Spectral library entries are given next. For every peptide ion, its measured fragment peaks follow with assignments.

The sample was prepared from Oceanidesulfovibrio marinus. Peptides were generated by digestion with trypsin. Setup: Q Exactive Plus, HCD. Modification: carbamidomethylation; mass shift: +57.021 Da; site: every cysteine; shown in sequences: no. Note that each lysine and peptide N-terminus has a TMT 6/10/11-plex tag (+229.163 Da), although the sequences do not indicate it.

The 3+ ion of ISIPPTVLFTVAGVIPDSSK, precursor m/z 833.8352
1. 120.081:16 (F immonium)
2. 136.075:5
3. 159.091:5
4. 166.053:4
5. 197.128:7
6. 220.297:4
7. 230.170:15 (tag ion)
8. 231.112:6
9. 237.090:6
10. 278.149:4
11. 342.147:4
12. 343.253:4 (b(1))
13. 344.196:21
14. 352.149:4
15. 355.159:6
16. 376.275:31 (y(1))
17. 381.713:6 (y(5)++)
18. 410.759:7
19. 419.765:6
20. 437.238:25
21. 443.194:5
22. 460.293:60
23. 465.234:14
24. 469.298:31
25. 473.328:6
26. 475.343:4
27. 508.313:4 (int PPTVL)
28. 515.339:5
29. 525.841:49
30. 526.231:6
31. 540.211:10
32. 541.331:7
33. 543.368:28 (b(3))
34. 544.242:8
35. 550.339:26 (y(3))
36. 558.222:6
37. 599.375:15
38. 640.893:28
39. 649.898:19
40. 665.367:5 (y(4))
41. 673.301:6
42. 676.429:5
43. 687.279:4
44. 690.427:29
45. 691.311:9
46. 718.429:7
47. 725.475:4
48. 734.950:5
49. 738.417:7
50. 757.481:9
51. 761.415:4
52. 762.418:100 (y(5))
53. 813.480:6
54. 820.511:7 (b(6)-H2O)
55. 838.525:8 (b(6))
56. 861.484:22
57. 875.501:25 (y(6))
58. 877.479:12
59. 937.590:26 (b(7))
60. 974.568:7 (y(7))
61. 1031.594:24 (y(8))
62. 1050.675:11 (b(8))
63. 1089.615:4
64. 1102.627:11 (y(9))
Confidence in the match: secure